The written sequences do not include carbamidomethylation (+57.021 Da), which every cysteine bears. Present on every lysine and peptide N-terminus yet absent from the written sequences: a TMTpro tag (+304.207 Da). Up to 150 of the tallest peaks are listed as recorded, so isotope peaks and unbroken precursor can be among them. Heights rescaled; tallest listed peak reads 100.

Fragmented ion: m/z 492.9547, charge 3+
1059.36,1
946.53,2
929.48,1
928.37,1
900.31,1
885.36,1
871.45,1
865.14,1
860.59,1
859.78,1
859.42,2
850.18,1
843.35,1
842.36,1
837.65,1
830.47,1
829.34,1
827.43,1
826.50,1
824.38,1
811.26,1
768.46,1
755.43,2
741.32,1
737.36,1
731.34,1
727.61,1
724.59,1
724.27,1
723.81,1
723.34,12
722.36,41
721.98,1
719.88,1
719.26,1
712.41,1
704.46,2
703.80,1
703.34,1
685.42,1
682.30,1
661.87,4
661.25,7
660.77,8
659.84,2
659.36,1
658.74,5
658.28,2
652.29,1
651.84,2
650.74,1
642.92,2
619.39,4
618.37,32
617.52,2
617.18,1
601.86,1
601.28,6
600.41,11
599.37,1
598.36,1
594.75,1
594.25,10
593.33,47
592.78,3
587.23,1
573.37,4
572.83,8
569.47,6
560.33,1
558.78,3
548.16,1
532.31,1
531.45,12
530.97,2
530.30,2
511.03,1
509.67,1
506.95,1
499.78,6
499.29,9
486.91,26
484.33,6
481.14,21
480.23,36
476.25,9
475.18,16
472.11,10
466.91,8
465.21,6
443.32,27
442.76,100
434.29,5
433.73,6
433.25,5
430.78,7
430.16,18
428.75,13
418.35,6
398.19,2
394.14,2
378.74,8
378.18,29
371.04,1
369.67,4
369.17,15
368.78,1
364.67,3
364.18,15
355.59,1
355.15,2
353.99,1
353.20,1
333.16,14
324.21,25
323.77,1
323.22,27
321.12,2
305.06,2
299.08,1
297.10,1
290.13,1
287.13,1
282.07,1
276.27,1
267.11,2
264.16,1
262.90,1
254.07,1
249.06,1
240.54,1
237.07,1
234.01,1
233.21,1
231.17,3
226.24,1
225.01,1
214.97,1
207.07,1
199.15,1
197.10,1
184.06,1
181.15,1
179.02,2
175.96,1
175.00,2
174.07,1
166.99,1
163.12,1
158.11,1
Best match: ILSHELFGTR [confident]
PTMs: only the fixed ones
Molecular formula: C61[13C]7H110N16[15N]2O18
Error: +0.1 ppm
Intensity explained: 54%
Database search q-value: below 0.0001
Taxon: Streptomyces formicae
Residues the ladder does not order: G8-R10
Peak identities:
- b5^2+, 442.76
- y5, 593.33
- y6, 722.36
- y4, 480.23
- b3, 618.37
- b4^2+, 378.18
- precursor-H2O^3+, 486.91
- y7^2+, 430.16
- y3, 333.16
- b2, 531.45
- y6 13C, 723.34
- b3-H2O, 600.41
- y5 13C, 594.25
- b6^2+, 499.29
- b7^2+, 572.83
- b1, 418.35
- b5-H2O^2+, 433.73
- b3 13C, 619.39
- b9-H2O^2+, 642.92
- b4, 755.43
- b2 13C, 532.31

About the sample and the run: Sample organism: Streptomyces formicae. Sample details: material: whole-cell biomass; medium: SFM agar; time: 5 days growth. Proteins were digested with trypsin. For these measurements the instrument was Orbitrap Eclipse and fragmentation was done by CID. MS2 resolution: low (0.5 m/z tolerance).